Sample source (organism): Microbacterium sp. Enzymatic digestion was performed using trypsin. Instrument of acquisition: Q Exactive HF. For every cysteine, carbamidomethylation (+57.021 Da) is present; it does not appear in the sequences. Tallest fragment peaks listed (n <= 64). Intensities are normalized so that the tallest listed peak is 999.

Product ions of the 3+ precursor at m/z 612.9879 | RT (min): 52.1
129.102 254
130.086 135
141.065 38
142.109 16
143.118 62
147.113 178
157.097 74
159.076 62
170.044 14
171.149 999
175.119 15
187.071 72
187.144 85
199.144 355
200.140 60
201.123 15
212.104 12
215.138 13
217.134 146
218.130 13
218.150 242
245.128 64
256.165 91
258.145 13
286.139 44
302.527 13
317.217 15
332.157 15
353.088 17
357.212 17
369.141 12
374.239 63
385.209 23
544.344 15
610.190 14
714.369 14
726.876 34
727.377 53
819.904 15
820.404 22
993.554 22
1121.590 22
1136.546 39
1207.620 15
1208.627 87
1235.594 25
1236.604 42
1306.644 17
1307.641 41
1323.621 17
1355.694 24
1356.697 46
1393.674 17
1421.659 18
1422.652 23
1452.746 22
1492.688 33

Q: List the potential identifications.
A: VVGEPFSEERYGIGVAK
Probability correct: 0.99

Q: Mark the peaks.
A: y1-H2O 129.10 | y1-NH3 130.09 | y1 147.11 | VG internal 157.10 | GE-CO internal 159.08 | a2 171.15 | GE internal 187.07 | b2 199.14 | y2-H2O 200.14 | y2-NH3 201.12 | PF-CO internal 217.13 | y2 218.15 | PF internal 245.13 | b3 256.17 | VGE internal 286.14 | y3 317.22 | PFS internal 332.16 | y4-NH3 357.21 | y4 374.24 | b4 385.21 | y6 544.34 | y13^2+ 726.88 | y13^2+ isotope 727.38 | y15^2+ 819.90 | y15^2+ isotope 820.40 | y10 1121.59 | y11 1208.63 | y12 1355.69 | y13 1452.75

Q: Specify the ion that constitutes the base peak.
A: m/z 171.149 corresponds to a2, i.e. the first 2 residues (VV), charge 1+, minus CO.

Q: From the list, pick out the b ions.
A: b2, b3 and b4.

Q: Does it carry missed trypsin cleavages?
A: n = 1; after R10.

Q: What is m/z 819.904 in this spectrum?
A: m/z 819.904, ion y15^2+, the last 15 residues (GEPFSEERYGIGVAK), charge 2+.